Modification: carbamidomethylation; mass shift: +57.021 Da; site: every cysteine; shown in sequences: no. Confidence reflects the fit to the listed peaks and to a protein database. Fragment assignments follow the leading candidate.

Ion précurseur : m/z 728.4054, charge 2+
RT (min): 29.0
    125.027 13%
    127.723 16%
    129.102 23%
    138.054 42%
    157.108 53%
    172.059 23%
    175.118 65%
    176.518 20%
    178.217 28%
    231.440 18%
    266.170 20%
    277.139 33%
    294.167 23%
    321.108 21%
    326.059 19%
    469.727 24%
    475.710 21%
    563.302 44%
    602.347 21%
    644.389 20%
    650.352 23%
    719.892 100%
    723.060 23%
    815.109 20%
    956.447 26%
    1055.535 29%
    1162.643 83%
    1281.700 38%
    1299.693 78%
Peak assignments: 157.108 (y1-H2O), 175.118 (y1), 266.170 (a2), 277.139 (b2-NH3), 294.167 (b2), 469.727 (b8-H2O(2+)), 650.352 (y11(2+)), 719.892 (precursor-NH3(2+)), 956.447 (b8), 1055.535 (b9), 1162.643 (y10), 1281.700 (b11), 1299.693 (y11)
Candidate peptides:
1. RHP[+15.9949]EYAVSVLLR, probability 35%
2. another sequence or form, probability 65%

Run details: The sample was obtained from Flavobacterium johnsoniae UW101. Recorded for this sample: strain: UW101; extract: SDS-PAGE gel bands, trypsin digest. The digest was prepared with trypsin. For these measurements the instrument was Orbitrap Fusion Lumos.